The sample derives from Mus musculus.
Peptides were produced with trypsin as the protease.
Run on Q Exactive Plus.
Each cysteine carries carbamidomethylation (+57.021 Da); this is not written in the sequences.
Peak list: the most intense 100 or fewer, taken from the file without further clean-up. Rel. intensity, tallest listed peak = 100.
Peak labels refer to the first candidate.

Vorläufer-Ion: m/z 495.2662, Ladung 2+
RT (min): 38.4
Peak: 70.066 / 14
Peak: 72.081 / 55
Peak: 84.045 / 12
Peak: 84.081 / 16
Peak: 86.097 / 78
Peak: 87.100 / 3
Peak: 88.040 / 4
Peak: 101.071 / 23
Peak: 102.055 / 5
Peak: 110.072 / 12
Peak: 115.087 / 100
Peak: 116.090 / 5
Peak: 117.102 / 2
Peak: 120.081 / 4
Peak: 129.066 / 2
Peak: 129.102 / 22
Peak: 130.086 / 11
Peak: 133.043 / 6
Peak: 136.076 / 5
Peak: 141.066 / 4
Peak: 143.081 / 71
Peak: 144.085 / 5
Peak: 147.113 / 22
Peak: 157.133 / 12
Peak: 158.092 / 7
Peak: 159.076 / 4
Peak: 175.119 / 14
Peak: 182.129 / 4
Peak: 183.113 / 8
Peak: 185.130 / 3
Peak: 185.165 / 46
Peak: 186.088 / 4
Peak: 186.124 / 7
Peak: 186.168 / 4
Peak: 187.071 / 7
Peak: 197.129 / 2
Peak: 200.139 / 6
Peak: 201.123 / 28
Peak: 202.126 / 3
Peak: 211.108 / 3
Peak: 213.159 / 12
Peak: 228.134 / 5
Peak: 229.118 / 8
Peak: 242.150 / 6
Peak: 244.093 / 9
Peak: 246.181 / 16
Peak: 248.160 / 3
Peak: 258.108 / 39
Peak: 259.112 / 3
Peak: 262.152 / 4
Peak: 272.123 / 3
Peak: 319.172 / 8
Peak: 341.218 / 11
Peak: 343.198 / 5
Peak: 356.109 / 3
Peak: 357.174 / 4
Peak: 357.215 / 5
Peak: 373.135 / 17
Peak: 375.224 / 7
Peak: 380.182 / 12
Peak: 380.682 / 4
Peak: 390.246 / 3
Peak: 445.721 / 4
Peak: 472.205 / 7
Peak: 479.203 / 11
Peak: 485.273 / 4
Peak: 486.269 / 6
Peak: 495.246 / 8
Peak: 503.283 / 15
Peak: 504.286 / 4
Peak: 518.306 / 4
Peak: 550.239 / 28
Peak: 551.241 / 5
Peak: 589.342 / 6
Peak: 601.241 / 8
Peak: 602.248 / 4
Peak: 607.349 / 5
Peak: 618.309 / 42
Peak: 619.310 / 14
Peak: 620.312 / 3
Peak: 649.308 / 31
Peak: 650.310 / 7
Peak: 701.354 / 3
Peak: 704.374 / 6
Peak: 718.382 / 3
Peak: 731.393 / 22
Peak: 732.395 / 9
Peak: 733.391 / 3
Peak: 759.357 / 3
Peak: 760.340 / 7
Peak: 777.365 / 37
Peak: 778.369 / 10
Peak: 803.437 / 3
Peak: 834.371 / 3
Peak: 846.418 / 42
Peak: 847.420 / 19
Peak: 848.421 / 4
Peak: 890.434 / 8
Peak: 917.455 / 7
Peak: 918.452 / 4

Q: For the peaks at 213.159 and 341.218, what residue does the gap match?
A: The spacing of 128.059 matches glutamine (Q), whose residue mass is 128.059.

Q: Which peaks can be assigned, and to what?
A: 175.119 (y1+), 262.152 (y2+), 319.172 (y3+), 479.203 (y4+), 550.239 (y5+), 649.308 (y6+), 777.365 (y7+), 213.159 (b2+), 341.218 (b3+), 158.092 (y1-NH3+), 759.357 (y7-H2O+), 760.340 (y7-NH3+), 380.182 (y7-H2O++), 185.165 (a2+), 72.081 (V immonium), 84.045 (Q-NH3 immonium), 86.097 (L/I immonium), 101.071 (Q immonium), 133.043 (C(cam) immonium), 87.100 (L/I immonium isotope), 186.168 (a2+ isotope), 380.682 (y7-H2O++ isotope), 551.241 (y5+ isotope), 650.310 (y6+ isotope), 778.369 (y7+ isotope)

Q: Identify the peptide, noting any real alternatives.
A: VIQVACGSR (90%)

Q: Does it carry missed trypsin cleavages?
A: Zero missed sites.

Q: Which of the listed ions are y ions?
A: y1, y2, y3, y4, y5, y6 and y7.